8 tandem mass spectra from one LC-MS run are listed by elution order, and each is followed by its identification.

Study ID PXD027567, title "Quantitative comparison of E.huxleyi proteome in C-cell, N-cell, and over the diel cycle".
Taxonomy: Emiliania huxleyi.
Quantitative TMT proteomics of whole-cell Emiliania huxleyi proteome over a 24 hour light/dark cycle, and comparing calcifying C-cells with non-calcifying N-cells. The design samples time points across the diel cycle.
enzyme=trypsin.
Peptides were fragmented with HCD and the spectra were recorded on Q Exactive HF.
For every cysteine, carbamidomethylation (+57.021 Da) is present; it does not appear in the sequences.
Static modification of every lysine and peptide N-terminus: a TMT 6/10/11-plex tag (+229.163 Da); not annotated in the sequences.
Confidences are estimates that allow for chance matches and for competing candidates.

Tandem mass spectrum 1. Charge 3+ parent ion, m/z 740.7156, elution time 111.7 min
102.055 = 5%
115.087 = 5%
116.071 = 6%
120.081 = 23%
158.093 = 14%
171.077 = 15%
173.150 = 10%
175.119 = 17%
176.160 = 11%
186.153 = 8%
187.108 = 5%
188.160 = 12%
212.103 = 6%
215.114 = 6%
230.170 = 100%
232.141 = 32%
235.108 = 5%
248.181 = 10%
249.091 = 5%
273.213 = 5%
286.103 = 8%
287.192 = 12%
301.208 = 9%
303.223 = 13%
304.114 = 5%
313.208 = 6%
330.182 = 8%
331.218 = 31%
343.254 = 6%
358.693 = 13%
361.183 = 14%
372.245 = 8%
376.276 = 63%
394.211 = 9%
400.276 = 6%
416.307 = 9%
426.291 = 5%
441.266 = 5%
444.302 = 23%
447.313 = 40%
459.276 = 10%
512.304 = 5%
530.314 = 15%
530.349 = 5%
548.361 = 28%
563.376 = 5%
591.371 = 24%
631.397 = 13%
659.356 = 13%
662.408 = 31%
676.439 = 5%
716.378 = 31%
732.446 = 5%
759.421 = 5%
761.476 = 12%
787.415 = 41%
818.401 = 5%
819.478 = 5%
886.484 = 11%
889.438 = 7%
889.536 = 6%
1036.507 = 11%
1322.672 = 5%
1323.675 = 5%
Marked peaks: y_1 at 376.28, y_2 at 447.31, y_3 at 548.36, b_1 at 301.21, b_2 at 372.25, b_3 at 459.28, b_4 at 530.31, b_5 at 659.36, b_6 at 716.38, b_7 at 787.42, b_8 at 886.48, y_3-H2O at 530.35, y_4-CH4SO at 631.40, y_5-CH4SO at 732.45, y_6-CH4SO at 819.48, b_3-H2O at 441.27, b_4-H2O at 512.30, a_1 at 273.21, a_7 at 759.42, internal STD-H2O at 286.10, internal STD at 304.11, immonium E at 102.06, immonium F at 120.08, tag ion at 230.17
First choice: AASAEGAVSTDFSTM[Oxidation]TAK picked at isotope +1
Estimated confidence: 99%
Theoretical neutral mass: 2218.1193 Da

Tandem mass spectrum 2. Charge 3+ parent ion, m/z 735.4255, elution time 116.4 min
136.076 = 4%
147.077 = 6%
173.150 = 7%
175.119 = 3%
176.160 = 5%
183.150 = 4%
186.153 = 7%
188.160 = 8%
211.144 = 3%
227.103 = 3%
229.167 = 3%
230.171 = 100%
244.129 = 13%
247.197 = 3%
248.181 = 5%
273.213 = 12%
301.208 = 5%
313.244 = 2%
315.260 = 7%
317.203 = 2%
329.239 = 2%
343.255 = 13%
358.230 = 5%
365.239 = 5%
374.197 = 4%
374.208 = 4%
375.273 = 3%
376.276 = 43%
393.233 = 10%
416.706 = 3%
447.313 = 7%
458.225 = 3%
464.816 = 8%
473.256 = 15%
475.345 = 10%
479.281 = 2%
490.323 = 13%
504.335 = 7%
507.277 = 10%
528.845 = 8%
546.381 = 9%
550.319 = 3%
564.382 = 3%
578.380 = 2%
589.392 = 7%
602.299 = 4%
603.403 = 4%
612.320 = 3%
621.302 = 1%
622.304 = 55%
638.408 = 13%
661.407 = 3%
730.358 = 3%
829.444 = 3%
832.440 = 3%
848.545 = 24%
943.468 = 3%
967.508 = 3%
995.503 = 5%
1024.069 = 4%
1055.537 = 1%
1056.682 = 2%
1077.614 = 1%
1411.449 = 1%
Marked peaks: y_1 at 376.28, y_2 at 447.31, y_3 at 546.38, y_4 at 661.41, b_1 at 301.21, b_2 at 358.23, b_3 at 473.26, b_4 at 602.30, b_6 at 730.36, b_9 at 943.47, b_13²⁺ at 829.44, a_1 at 273.21, tag ion at 230.17
First choice: AGDEAGAAALKEDVAK picked at isotope +1
Estimated confidence: 99%
Theoretical neutral mass: 2202.2464 Da

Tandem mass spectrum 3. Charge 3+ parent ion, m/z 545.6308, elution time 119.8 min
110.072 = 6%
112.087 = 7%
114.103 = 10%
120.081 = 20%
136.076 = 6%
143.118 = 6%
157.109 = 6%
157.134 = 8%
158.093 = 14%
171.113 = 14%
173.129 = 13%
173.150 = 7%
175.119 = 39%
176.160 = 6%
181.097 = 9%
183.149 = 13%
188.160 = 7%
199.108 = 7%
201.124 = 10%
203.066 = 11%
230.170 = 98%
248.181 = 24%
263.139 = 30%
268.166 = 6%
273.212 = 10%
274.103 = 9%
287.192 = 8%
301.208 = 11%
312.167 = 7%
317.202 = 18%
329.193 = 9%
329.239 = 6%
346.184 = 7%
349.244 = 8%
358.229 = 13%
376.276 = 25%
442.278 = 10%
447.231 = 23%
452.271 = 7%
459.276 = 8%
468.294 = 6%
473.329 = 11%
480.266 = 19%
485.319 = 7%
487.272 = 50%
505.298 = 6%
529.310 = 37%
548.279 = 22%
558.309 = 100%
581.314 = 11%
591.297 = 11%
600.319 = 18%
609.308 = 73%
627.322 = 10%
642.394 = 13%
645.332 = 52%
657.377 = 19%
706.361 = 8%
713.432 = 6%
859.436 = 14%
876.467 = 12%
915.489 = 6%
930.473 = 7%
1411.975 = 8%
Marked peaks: y_1 at 175.12, y_3 at 346.18, y_4 at 447.23, y_5 at 548.28, y_6 at 645.33, b_1 at 317.20, b_2 at 480.27, b_3 at 609.31, b_4 at 706.36, b_6 at 876.47, y_1-H2O at 157.11, y_1-NH3 at 158.09, y_6-H2O at 627.32, b_3-H2O at 591.30, a_2 at 452.27, a_3 at 581.31, internal PLG at 268.17, immonium R-NH3 at 112.09, immonium Y at 136.08, tag ion at 230.17
First choice: SYEPLGLPTTGNR picked at isotope +1
Estimated confidence: 99%
Theoretical neutral mass: 1632.8674 Da

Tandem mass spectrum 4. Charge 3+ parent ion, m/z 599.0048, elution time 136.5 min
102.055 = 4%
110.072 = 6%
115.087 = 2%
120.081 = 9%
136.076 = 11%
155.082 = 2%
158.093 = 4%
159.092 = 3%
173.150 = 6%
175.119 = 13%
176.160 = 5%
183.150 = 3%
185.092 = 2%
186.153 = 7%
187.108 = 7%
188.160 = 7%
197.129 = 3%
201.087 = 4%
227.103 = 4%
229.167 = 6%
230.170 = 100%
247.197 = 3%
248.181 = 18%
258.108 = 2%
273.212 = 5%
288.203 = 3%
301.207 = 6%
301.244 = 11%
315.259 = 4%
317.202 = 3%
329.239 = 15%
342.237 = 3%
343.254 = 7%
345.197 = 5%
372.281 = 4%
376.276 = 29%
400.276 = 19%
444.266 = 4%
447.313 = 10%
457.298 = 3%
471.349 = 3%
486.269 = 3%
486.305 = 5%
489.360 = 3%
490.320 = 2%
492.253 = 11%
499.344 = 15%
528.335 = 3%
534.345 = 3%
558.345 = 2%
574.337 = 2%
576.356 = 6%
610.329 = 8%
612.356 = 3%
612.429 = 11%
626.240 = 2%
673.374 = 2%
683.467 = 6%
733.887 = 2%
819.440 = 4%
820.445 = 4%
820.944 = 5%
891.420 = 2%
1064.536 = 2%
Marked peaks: y_1 at 376.28, y_2 at 447.31, y_3 at 576.36, y_8²⁺ at 492.25, y_13²⁺ at 733.89, b_1 at 329.24, b_2 at 400.28, b_3 at 499.34, b_4 at 612.43, b_5 at 683.47, y_3-H2O at 558.35, a_1 at 301.24, a_2 at 372.28, a_3 at 471.35, internal AEG at 258.11, immonium E at 102.06, tag ion at 230.17
First choice: VAVLAEGAAADEAK plus a sodium ion in place of a proton (+21.982 Da), site not determined
Estimated confidence: 90%
From protein: Ribosomal protein (EMIHUDRAFT_468608, R1F730)

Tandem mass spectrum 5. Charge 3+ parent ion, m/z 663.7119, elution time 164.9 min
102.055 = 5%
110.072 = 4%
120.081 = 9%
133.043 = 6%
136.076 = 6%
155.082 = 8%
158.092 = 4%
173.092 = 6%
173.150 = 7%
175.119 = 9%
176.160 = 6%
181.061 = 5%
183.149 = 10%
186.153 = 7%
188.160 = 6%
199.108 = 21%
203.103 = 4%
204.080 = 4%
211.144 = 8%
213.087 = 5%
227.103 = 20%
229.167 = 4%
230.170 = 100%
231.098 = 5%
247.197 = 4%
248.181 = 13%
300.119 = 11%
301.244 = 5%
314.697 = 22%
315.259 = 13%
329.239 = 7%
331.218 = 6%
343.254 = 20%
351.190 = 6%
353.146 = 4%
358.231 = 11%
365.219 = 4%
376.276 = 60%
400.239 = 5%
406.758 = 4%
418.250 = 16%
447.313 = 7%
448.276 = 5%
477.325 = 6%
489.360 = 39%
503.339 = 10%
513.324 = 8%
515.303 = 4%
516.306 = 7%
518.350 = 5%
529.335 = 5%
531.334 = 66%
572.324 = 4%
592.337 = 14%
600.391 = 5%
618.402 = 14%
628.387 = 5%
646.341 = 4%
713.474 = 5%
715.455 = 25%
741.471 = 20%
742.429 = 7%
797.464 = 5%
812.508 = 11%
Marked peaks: y_1 at 376.28, y_2 at 489.36, y_3 at 618.40, y_4 at 715.46, y_4²⁺ at 358.23, b_1 at 331.22, b_2 at 418.25, b_3 at 531.33, b_4 at 628.39, b_5 at 741.47, b_6 at 812.51, y_3-H2O at 600.39, b_2-H2O at 400.24, b_3-H2O at 513.32, a_3 at 503.34, a_5 at 713.47, immonium E at 102.06, immonium C(cam) at 133.04, tag ion at 230.17
First choice: TSLPLATECAPELK picked at isotope +1
Estimated confidence: 99%
Theoretical neutral mass: 1987.1066 Da

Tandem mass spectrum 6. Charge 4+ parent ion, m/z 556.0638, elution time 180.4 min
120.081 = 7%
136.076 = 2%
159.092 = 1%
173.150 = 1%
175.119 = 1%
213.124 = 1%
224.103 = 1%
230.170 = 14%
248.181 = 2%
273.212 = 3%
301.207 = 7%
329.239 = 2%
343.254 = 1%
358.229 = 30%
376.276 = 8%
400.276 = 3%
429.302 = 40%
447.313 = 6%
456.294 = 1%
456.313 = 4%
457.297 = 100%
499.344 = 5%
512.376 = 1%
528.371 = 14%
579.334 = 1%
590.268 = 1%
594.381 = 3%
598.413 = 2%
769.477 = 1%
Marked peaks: y_1 at 376.28, y_2 at 447.31, y_3 at 594.38, b_1 at 329.24, b_2 at 400.28, b_3 at 499.34, b_4 at 598.41, b_7 at 769.48, y_2-H2O at 429.30, immonium F at 120.08, tag ion at 230.17
First choice: VAVVGGGPSGACAAEIFAK picked at isotope +2
Estimated confidence: 90%
Theoretical neutral mass: 2218.2186 Da

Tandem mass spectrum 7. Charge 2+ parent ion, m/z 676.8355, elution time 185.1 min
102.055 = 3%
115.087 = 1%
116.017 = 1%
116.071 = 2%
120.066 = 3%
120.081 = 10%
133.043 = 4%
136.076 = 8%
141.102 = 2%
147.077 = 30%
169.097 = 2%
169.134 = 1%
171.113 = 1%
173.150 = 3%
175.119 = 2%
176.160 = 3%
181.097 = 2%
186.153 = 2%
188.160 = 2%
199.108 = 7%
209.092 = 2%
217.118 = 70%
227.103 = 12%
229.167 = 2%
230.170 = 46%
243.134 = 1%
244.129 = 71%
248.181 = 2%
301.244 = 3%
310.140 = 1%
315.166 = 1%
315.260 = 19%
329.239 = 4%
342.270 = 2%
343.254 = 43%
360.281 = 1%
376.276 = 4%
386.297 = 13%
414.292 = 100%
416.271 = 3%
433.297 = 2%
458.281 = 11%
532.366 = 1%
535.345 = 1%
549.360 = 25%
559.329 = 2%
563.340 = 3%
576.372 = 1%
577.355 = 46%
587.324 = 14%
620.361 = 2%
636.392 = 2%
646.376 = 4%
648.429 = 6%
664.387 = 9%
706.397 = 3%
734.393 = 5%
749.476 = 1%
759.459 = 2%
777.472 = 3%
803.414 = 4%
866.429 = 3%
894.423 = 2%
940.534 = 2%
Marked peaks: y_1 at 120.07, y_2 at 217.12, b_1 at 343.25, b_2 at 458.28, b_3 at 587.32, b_4 at 734.39, b_5 at 894.42, y_1-H2O at 102.06, y_2-H2O at 199.11, a_1 at 315.26, a_3 at 559.33, a_4 at 706.40, a_5 at 866.43, immonium F at 120.08, immonium C(cam) at 133.04, tag ion at 230.17
First choice: IDEFCLEPT
Estimated confidence: 99%
Theoretical neutral mass: 1351.6533 Da; From protein: Oxygen-evolving enhancer protein 1 of photosystem II (PSBO_2, R1D369)

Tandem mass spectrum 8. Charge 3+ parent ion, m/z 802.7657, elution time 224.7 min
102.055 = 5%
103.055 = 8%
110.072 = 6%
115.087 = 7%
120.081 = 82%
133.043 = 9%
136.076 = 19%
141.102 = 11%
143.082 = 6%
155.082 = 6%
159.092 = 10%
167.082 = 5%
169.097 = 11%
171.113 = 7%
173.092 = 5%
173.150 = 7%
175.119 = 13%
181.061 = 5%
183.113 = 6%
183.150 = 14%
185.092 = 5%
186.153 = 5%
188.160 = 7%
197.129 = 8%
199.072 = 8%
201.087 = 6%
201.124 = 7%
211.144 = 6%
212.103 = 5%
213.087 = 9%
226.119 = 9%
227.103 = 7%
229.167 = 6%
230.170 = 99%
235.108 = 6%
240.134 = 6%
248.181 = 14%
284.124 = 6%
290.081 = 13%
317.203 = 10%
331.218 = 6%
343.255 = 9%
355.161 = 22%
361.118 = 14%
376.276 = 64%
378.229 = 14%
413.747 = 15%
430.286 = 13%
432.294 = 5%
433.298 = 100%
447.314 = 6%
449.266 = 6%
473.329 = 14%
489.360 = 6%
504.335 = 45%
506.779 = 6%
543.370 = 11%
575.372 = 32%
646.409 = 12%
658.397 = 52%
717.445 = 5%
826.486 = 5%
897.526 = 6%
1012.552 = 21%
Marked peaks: y_1 at 376.28, y_2 at 433.30, y_3 at 504.34, y_4 at 575.37, y_5 at 646.41, y_6 at 717.45, b_1 at 317.20, b_2 at 430.29, b_3 at 543.37, b_4 at 658.40, b_6 at 826.49, b_7 at 897.53, b_8 at 1012.55, internal AA-CO at 115.09, internal PA-CO at 141.10, internal AA at 143.08, internal PA at 169.10, internal LG at 171.11, internal EA-CO at 173.09, internal DP-CO at 185.09, internal EA at 201.09, internal DP at 213.09, internal PAA at 240.13, internal DPA at 284.12, internal CE at 290.08, internal DPAA at 355.16, internal ACE at 361.12, immonium E at 102.06, immonium F at 120.08, immonium C(cam) at 133.04, tag ion at 230.17
First choice: SLLDPAADFLGACEAAAAGK
Estimated confidence: 99%
Theoretical neutral mass: 2405.2666 Da